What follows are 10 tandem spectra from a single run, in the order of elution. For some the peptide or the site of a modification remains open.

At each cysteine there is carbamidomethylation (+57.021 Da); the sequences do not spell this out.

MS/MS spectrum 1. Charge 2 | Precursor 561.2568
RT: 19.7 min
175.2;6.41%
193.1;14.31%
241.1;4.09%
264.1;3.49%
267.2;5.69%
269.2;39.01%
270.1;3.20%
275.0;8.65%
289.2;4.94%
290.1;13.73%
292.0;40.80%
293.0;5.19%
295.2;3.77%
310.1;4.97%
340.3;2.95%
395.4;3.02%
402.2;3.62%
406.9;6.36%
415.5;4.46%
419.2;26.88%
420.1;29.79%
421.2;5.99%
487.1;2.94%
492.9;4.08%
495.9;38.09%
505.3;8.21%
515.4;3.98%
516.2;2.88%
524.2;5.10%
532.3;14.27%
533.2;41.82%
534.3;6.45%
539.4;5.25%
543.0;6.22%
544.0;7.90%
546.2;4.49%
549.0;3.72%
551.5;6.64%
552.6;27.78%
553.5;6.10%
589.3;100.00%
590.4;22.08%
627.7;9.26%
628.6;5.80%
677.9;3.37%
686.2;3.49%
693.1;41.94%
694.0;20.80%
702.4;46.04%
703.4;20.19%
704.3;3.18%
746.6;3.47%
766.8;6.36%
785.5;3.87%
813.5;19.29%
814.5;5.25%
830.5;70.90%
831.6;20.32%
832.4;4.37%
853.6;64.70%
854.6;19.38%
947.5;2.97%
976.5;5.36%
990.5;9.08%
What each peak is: 175.2 y1, 264.1 a2, 275.0 b2-NH3, 290.1 y2, 292.0 b2, 295.2 y5^2, 419.2 y3, 420.1 b3, 421.2 b3 M+1, 495.9 y8^2, 532.3 y4, 533.2 b4, 534.3 b4 M+1, 589.3 y5, 590.4 y5 M+1, 702.4 y6, 813.5 y7-NH3, 814.5 y7-NH3 M+1, 830.5 y7, 831.6 y7 M+1, 947.5 b8, 990.5 y8
Call: MCQLGLEDR
Chance of being right: 99%
Elemental formula: C44H76N14O16S2 | Bonds covered: 8 of 8 | Protein's organism: Trypanosoma brucei

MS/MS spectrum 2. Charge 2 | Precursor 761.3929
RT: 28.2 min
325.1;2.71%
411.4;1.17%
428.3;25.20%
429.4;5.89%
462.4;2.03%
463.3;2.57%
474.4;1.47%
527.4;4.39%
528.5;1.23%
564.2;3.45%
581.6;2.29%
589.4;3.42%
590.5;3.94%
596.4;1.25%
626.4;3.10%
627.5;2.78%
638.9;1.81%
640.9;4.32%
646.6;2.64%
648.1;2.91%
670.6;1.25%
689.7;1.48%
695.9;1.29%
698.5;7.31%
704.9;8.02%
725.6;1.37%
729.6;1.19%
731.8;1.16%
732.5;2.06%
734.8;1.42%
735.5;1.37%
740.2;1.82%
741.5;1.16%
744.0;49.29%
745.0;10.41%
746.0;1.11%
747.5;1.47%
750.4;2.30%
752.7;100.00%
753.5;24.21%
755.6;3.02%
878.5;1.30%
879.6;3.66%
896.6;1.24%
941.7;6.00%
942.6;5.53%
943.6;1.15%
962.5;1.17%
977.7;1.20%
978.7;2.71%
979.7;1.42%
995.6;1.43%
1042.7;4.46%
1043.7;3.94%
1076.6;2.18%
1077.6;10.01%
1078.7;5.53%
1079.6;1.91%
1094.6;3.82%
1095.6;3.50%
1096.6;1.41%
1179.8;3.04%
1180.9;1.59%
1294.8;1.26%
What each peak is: 325.1 b3-H2O, 428.3 y4, 429.4 y4 M+1, 462.4 b4-H2O, 463.3 b4-NH3, 527.4 y5, 528.5 y5 M+1, 564.2 b5-NH3, 590.5 y10^2, 626.4 y6, 648.1 y11^2, 750.4 b6-NH3, 752.7 precursor-H2O^2, 755.6 y7, 879.6 b7-NH3, 941.7 y8, 1042.7 y9, 1076.6 b9-H2O, 1077.6 b9-NH3, 1078.7 b9-NH3 M+1, 1094.6 b9, 1179.8 y10, 1180.9 y10 M+1
Call: QVDHTWEVVPVGR
Chance of being right: 99%
Elemental formula: C68H104N20O20 | Bonds covered: 8 of 12 | Protein's organism: Trypanosoma brucei

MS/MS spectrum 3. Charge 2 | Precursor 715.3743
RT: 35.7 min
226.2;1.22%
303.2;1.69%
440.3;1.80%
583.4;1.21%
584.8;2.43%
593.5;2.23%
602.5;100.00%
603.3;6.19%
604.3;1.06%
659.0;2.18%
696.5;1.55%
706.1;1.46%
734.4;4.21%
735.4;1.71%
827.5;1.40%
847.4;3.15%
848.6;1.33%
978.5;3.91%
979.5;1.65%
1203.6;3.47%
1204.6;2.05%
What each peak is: 303.2 y3, 440.3 y4, 583.4 b5, 602.5 y10^2, 603.3 y5, 604.3 y5 M+1, 659.0 y11^2, 696.5 b6, 734.4 y6, 735.4 y6 M+1, 827.5 b7, 847.4 y7, 848.6 y7 M+1, 978.5 y8, 979.5 y8 M+1, 1203.6 y10, 1204.6 y10 M+1
Call: LLPQMLMYHGAR
Chance of being right: 99%
Elemental formula: C64H104N18O15S2 | Bonds covered: 8 of 11 | Protein's organism: Trypanosoma brucei

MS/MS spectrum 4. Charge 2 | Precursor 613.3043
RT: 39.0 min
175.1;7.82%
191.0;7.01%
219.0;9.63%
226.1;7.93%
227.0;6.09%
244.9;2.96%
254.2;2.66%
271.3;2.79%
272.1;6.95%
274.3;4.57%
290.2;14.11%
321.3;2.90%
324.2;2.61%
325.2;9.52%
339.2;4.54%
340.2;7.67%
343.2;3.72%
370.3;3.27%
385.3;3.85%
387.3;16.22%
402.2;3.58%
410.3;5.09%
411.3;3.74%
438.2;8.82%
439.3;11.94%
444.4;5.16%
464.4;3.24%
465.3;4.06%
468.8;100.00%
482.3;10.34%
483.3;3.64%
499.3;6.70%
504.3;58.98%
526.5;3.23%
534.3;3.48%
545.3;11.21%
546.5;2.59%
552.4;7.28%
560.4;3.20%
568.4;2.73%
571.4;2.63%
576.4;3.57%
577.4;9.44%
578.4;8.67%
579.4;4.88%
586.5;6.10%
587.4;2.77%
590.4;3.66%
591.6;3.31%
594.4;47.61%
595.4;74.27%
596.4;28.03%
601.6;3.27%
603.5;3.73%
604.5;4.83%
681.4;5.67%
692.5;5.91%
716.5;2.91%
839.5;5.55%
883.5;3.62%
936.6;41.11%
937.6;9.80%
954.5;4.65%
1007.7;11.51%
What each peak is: 175.1 y1, 191.0 a2, 219.0 b2, 254.2 y2-H2O, 290.2 b3, 325.2 y3-H2O, 343.2 y3, 387.3 b4, 444.4 y4, 468.8 y8^2, 504.3 y9^2, 534.3 b5, 545.3 y5, 546.5 y5 M+1, 681.4 b6, 692.5 y6, 839.5 y7, 883.5 b8, 936.6 y8, 937.6 y8 M+1, 954.5 b9, 1007.7 y9
Call: SMAPFFTTAPR
Chance of being right: 99%
Elemental formula: C56H84N14O15S | Bonds covered: 9 of 10 | Protein's organism: Trypanosoma brucei

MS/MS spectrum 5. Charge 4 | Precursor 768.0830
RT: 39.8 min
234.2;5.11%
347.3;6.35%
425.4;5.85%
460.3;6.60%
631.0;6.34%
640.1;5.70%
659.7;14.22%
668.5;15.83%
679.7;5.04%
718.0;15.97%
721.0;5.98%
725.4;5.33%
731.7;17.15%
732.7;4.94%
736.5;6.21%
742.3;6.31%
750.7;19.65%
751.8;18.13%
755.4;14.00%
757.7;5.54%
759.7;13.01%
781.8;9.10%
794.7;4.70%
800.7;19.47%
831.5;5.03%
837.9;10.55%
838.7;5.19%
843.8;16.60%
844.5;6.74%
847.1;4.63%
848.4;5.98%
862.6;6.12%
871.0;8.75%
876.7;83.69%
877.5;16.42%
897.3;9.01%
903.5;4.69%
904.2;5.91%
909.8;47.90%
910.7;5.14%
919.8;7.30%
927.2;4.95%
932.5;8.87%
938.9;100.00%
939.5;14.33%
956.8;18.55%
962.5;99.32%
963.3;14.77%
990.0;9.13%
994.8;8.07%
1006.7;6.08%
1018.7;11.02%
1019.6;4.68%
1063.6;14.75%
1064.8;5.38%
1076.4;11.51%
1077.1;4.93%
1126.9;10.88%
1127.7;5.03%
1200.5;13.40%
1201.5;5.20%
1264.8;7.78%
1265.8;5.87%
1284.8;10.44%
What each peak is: 718.0 y20^3, 800.7 y22^3, 876.7 y24^3, 897.3 y16^2, 909.8 y25^3, 938.9 y26^3, 962.5 y27^3, 990.0 y18^2, 1018.7 y19^2, 1076.4 y20^2, 1126.9 y21^2, 1264.8 y23^2
Call: NAASVVEFTDGGESDIETHGMSSSDFHSR
Chance of being right: 90%
Elemental formula: C126H189N37O51S | Bonds covered: 11 of 28 | Protein's organism: Trypanosoma brucei

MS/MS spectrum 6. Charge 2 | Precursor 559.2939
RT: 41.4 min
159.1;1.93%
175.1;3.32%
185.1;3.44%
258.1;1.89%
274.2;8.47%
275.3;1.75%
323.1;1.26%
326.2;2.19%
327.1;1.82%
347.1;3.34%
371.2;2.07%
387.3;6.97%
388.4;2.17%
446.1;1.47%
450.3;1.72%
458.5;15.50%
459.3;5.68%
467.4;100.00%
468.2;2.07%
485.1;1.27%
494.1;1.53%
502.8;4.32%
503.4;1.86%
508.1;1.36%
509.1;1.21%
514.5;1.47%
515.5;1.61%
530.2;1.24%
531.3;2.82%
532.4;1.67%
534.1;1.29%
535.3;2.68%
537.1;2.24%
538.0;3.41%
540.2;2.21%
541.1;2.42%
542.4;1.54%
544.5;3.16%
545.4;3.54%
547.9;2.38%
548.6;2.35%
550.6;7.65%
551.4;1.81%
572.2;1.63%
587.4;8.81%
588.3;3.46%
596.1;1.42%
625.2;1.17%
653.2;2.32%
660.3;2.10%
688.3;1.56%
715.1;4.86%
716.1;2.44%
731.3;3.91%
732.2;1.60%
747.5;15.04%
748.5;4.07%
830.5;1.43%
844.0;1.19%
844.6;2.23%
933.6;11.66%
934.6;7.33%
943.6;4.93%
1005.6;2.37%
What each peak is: 175.1 y1, 185.1 b2, 274.2 y2, 371.2 b3, 387.3 y3, 388.4 y3 M+1, 458.5 y7-H2O^2 or y4, 467.4 y7^2, 502.8 y8^2, 531.3 b4, 587.4 y5, 588.3 y5 M+1, 660.3 b5, 731.3 b6, 732.2 b6 M+1, 747.5 y6, 748.5 y6 M+1, 844.6 b7, 933.6 y7, 934.6 y7 M+1, 943.6 b8
Call: LAWCEALVR
Chance of being right: 99%
Elemental formula: C50H80N14O13S | Bonds covered: 8 of 8 | Protein's organism: Trypanosoma brucei

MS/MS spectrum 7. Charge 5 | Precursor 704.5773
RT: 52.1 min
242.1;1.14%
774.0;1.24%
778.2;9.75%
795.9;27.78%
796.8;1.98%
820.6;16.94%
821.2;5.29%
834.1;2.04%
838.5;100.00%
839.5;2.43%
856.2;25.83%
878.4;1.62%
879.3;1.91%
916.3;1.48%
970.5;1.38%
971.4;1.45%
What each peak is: 838.5 y16-H2O^2 or y23-H2O^3
Call: VAAVAAQYITGQHRPDFTPGMITGDHVVIVNIK
Chance of being right: 60%

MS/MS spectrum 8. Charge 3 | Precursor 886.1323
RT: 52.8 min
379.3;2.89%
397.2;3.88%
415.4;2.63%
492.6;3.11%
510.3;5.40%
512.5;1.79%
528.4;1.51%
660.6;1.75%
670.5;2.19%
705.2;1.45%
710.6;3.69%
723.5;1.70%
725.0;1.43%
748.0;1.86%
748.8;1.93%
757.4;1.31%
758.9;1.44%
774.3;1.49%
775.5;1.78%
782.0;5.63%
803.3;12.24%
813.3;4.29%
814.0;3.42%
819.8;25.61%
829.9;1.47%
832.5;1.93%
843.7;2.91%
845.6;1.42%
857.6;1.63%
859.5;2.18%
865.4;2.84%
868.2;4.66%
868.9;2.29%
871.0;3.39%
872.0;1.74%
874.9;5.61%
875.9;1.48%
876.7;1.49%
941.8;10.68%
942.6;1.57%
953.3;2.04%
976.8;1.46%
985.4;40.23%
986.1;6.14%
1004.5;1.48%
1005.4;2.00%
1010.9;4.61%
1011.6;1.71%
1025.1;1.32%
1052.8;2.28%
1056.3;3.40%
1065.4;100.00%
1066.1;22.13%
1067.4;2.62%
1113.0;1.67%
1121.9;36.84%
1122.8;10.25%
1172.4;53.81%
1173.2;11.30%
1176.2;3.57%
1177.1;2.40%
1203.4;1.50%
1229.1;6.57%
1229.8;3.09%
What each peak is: 397.2 b4-H2O, 415.4 b4, 510.3 b5-H2O, 670.5 b6-H2O, 803.3 y14^2, 819.8 y21^3, 941.8 y16^2, 985.4 y17^2, 1065.4 y18^2, 1121.9 y19^2, 1172.4 y20^2, 1176.2 b21-H2O^2
Call: SLITLCSNYGVETAYTTQRPLLR
Chance of being right: 99%
Elemental formula: C116H190N32O37S | Bonds covered: 7 of 22 | Protein's organism: Trypanosoma brucei

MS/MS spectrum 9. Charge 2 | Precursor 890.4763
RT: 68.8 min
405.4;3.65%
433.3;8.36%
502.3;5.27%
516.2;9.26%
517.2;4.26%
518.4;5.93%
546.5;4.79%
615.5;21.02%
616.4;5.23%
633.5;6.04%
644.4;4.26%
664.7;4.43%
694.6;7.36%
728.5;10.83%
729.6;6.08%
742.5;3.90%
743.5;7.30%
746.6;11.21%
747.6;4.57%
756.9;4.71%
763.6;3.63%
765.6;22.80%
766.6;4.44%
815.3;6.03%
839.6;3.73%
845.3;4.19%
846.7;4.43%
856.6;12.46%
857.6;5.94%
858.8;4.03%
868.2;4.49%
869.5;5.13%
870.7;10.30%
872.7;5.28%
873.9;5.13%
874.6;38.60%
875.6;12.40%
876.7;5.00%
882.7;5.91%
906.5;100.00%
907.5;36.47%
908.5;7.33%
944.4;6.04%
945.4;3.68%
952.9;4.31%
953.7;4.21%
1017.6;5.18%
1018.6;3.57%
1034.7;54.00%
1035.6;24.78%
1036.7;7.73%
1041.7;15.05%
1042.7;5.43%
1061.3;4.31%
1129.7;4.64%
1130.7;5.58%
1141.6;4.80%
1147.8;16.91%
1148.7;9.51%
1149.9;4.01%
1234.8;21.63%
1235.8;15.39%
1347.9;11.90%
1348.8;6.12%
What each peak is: 405.4 a4, 433.3 b4, 546.5 b5, 615.5 b6-H2O, 616.4 b6-H2O M+1, 633.5 b6, 694.6 y5, 728.5 b7-H2O, 729.6 b7-H2O M+1, 746.6 b7, 747.6 b7 M+1, 846.7 a8, 856.6 b8-H2O, 874.6 b8, 875.6 b8 M+1, 906.5 y7, 907.5 y7 M+1, 1017.6 y8-NH3, 1018.6 y8-NH3 M+1, 1034.7 y8, 1035.6 y8 M+1, 1129.7 y9-H2O, 1130.7 y9-NH3, 1147.8 y9, 1148.7 y9 M+1, 1234.8 y10, 1235.8 y10 M+1, 1347.9 y11, 1348.8 y11 M+1
Call: LGYVLSLQPDCVFLR
Chance of being right: 90%
Elemental formula: C82H130N20O22S | Bonds covered: 6 of 14 | Protein's organism: Trypanosoma brucei

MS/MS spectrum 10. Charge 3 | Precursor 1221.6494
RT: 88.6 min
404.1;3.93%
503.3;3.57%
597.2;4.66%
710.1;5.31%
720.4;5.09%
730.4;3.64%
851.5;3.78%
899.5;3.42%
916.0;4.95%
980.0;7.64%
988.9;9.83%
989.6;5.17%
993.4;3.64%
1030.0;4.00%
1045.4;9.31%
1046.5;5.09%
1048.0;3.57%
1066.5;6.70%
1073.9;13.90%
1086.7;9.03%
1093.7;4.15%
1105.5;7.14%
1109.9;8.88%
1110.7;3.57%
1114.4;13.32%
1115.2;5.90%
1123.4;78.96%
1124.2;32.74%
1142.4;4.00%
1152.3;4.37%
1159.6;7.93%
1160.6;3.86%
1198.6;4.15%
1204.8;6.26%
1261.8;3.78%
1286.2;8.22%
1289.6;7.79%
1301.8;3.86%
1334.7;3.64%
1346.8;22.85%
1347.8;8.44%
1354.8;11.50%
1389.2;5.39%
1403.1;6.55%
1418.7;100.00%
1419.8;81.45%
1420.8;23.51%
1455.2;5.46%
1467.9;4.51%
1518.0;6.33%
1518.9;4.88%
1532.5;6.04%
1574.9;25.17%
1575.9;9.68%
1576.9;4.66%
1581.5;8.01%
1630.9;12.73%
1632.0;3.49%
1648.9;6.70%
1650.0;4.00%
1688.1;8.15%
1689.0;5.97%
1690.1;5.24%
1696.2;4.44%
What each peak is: 503.3 y4, 710.1 y12^2, 730.4 y6, 988.9 b18^2, 989.6 y8-NH3, 1045.4 y20^2 or b19^2, 1073.9 b20^2, 1086.7 b9, 1093.7 y9, 1114.4 b21-H2O^2, 1123.4 b21^2, 1204.8 y10-H2O, 1286.2 b24^2, 1346.8 b11, 1347.8 b11 M+1, 1418.7 y12, 1419.8 y12 M+1, 1518.0 y13, 1518.9 y13 M+1, 1574.9 y14 or b13, 1688.1 y15, 1689.0 y15 M+1
Call: GIYRPLLCLPYPMAGSSVLGVPVESYLQVVEQK
Chance of being right: 90%
Elemental formula: C168H268N40O47S2 | Bonds covered: 8 of 32 | Protein's organism: Trypanosoma brucei

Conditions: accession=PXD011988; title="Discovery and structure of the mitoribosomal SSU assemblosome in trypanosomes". This sample is of Trypanosoma brucei brucei TREU927 origin. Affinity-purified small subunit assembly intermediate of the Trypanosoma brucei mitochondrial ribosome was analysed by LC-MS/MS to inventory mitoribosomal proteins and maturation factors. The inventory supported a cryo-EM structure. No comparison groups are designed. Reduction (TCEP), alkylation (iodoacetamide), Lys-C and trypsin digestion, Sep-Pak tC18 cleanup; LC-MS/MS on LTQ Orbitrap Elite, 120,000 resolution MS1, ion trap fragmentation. Experimental condition: strain: TREU927; material: affinity-purified mitoribosomal small subunit assembly intermediate. enzyme=trypsin. The instrument was LTQ Orbitrap Elite. The fragment scans are low resolution (about ±0.5 m/z).